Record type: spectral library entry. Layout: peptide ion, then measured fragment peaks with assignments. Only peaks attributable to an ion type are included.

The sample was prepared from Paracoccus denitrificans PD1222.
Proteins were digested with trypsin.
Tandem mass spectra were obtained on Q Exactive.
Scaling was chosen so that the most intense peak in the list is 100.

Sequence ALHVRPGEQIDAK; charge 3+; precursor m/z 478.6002
101.108 | 4 immonium K; 110.072 | 59 immonium H; 129.103 | 55 y1-H2O; 130.087 | 30 y1-NH3; 147.113 | 42 y1
157.134 | 61 a2; 185.129 | 11 b2; 200.140 | 13 y2-H2O; 201.123 | 6 y2-NH3; 209.140 | 9 internal HV-CO
218.150 | 100 y2; 237.135 | 9 internal HV; 251.151 | 5 internal LH; 256.177 | 3 internal VR; 304.177 | 8 b3-H2O
322.188 | 22 b3; 333.177 | 7 y3; 417.226 | 32 y11+++; 454.921 | 4 y12+++; 494.771 | 13 b9++
507.273 | 5 y9++; 547.801 | 3 y10-H2O++; 556.807 | 24 y10++; 577.353 | 6 b5; 608.826 | 14 b11++
616.823 | 3 y11-NH3++; 625.336 | 32 y11++; 640.292 | 9 internal PGEQID; 857.436 | 5 y8; 988.528 | 4 b9
Reliability: confident

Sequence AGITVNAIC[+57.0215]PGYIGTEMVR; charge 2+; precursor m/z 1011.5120
173.129 | 4 internal TV-CO; 175.119 | 11 y1; 186.087 | 6 internal NA; 197.129 | 8 internal IT-H2O; 201.124 | 6 internal TV
215.139 | 7 internal IT; 242.150 | 7 b3; 254.150 | 9 internal GIT-H2O; 272.161 | 5 internal GIT; 285.157 | 7 internal VNA
299.172 | 10 internal NAI; 315.167 | 5 internal TVN; 325.187 | 29 b4-H2O; 343.198 | 17 b4; 386.203 | 9 internal TVNA
405.227 | 6 y3; 414.274 | 6 a5; 424.256 | 15 b5-H2O; 442.265 | 4 b5; 538.300 | 5 b6-H2O
539.285 | 11 b6-NH3; 556.308 | 4 b6; 609.338 | 13 b7-H2O; 610.325 | 14 b7-NH3; 627.347 | 16 b7
692.340 | 18 y6; 723.402 | 5 b8-NH3; 740.429 | 4 b8; 805.425 | 12 y7; 1025.512 | 8 y9
1122.562 | 99 y10; 1265.578 | 6 y11-NH3; 1282.594 | 100 y11; 1395.679 | 44 y12; 1466.716 | 24 y13
1580.762 | 46 y14; 1679.829 | 8 y15
Reliability: confident

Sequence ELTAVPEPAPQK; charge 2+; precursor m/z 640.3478
102.056 | 10 a1; 129.103 | 36 y1-H2O; 130.086 | 2 y1-NH3; 147.113 | 5 y1; 173.093 | 19 internal TA
197.129 | 7 internal VP; 215.139 | 31 a2; 225.124 | 7 b2-H2O; 226.119 | 8 internal PQ; 227.102 | 8 internal PE
243.132 | 11 b2; 272.160 | 6 internal TAV; 275.171 | 6 y2; 326.172 | 24 b3-H2O; 344.182 | 9 b3
354.213 | 2 y3-H2O; 369.214 | 6 internal TAVP; 372.225 | 41 y3; 385.244 | 2 internal LTAV; 395.192 | 8 internal PEPA
397.208 | 36 b4-H2O; 415.218 | 12 b4; 486.291 | 3 a5; 496.276 | 5 b5-H2O; 514.286 | 3 b5
540.315 | 46 y5; 766.409 | 100 y7; 865.475 | 12 y8; 936.510 | 5 y9; 1037.574 | 9 y10
Reliability: confident